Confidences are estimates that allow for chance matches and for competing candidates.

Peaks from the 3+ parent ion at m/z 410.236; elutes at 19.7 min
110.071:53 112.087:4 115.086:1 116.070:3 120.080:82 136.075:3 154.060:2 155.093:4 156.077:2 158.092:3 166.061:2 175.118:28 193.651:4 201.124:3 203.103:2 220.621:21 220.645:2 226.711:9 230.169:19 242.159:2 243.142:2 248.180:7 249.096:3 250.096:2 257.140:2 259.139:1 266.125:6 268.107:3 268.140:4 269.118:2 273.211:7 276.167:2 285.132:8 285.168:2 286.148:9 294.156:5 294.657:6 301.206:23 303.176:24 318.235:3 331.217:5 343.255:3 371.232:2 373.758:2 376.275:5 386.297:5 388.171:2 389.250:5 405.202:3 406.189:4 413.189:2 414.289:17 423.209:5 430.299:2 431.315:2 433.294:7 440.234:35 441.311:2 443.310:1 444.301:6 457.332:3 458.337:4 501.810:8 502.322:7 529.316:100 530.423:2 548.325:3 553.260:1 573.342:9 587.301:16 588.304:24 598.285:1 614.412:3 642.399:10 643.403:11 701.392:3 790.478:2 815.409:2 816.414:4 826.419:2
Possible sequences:
- [+229.1629]-AIDIFHQR	99%
Mods: a TMT 6/10/11-plex tag on the N-terminus
Chemical formula: C53[13C]4H90N15[15N]O14
Share of listed intensity explained: 70%
Order taken from the database: none
Peak assignments: {"imm. H": 110.071, "imm. R-17": 112.087, "imm. F": 120.080, "y1-17": 158.092, "y1": 175.118, "y3^2+": 220.621, "intact tag": 230.169, "int FH-28": 257.140, "int HQ": 266.125, "a1": 273.211, "int FH": 285.132, "y2-18": 285.168, "y2-17": 286.148, "y4^2+": 294.156, "b1": 301.206, "y2": 303.176, "a2": 386.297, "int FHQ": 413.189, "b2": 414.289, "y3-17": 423.209, "y3": 440.234, "b3": 529.316, "y4": 587.301, "a4": 614.412, "b4": 642.399, "y6": 815.409}

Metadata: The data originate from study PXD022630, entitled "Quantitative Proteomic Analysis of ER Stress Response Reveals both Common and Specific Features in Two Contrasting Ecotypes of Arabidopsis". The sample material stems from Arabidopsis thaliana. Sample conditions: material: whole seedlings. Peptides were produced with trypsin as the protease. Acquisition details: instrument Q Exactive, fragmentation HCD.